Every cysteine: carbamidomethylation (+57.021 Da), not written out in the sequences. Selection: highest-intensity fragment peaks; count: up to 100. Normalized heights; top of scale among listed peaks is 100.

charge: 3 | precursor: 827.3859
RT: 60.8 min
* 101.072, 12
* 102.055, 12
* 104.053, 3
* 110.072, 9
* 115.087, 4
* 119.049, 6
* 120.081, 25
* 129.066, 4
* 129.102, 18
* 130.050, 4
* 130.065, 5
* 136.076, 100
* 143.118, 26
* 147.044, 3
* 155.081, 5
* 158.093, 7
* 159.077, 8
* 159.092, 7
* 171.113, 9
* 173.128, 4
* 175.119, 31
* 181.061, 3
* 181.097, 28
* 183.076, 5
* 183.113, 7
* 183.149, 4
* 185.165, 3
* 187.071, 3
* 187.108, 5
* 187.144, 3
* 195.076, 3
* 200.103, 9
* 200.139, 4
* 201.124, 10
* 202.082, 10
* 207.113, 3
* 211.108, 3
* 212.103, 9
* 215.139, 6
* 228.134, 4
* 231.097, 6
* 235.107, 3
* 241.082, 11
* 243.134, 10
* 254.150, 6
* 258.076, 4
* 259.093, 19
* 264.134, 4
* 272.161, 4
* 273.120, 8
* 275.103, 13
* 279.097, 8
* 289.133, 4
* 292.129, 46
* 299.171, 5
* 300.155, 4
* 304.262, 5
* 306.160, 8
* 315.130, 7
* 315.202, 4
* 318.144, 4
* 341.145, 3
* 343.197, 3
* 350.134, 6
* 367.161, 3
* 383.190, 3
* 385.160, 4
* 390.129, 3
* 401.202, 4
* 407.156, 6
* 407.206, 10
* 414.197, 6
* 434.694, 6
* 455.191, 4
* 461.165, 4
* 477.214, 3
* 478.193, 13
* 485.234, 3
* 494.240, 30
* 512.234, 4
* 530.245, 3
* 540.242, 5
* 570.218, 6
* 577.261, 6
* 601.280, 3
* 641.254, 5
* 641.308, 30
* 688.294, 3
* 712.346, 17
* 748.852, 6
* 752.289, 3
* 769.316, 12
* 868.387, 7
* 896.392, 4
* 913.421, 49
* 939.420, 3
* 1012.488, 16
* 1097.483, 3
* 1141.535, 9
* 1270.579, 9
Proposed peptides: {"YQYDAQVATGIEEVSNAFSTMR": "99%"}
Formula: C107H162N28O38S
Theoretical neutral mass: 2479.1326 Da
Share of listed intensity explained: 76%
Cleavages seen: 18 of 21
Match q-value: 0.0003
Neutral mass: 2479.136 Da
Order taken from the database: Y1-Q2, T9-G10, S15-N16
Interpreted peaks: imm. Q = 101.072, imm. E = 102.055, imm. M = 104.053, imm. F = 120.081, imm. Y = 136.076, int(VA-CO) = 143.118, y1-NH3 = 158.093, int(TG) = 159.077, int(VA) = 171.113, y1 = 175.119, int(DA) = 187.071, int(VS) = 187.108, int(AQ) = 200.103, int(QV-CO) = 200.139, int(SN) = 202.082, int(FS-CO) = 207.113, int(IE-CO) = 215.139, int(QV) = 228.134, int(EE-CO) = 231.097, int(FS) = 235.107, int(EE-H2O) = 241.082, int(IE) = 243.134, int(VAT-H2O) = 254.150, int(EE) = 259.093, a2 = 264.134, int(VAT) = 272.161, int(SNA) = 273.120, b2-NH3 = 275.103, int(YD) = 279.097, y2-NH3 = 289.133, b2 = 292.129, int(AQV) = 299.171, int(GIE) = 300.155, y2 = 306.160, int(DAQ) = 315.130, int(ATGI) = 343.197, int(YDA) = 350.134, int(TGIE) = 401.202, int(QYD) = 407.156, y3 = 407.206, int(DAQV) = 414.197, b3 = 455.191, y4-NH3 = 477.214, int(QYDA) = 478.193, y4 = 494.240, b4 = 570.218, b5 = 641.254, y5 = 641.308, y6 = 712.346, b6-NH3 = 752.289, b6 = 769.316, b7 = 868.387, y8-NH3 = 896.392, y8 = 913.421, b8 = 939.420, y9 = 1012.488, b10 = 1097.483, y10 = 1141.535, y11 = 1270.579

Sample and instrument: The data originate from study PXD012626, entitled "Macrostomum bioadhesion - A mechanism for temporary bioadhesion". The sample material stems from Macrostomum lignano. Conditions of this sample: strain: DV1. For digestion, trypsin was used. Recorded with HCD fragmentation (instrument: Q Exactive).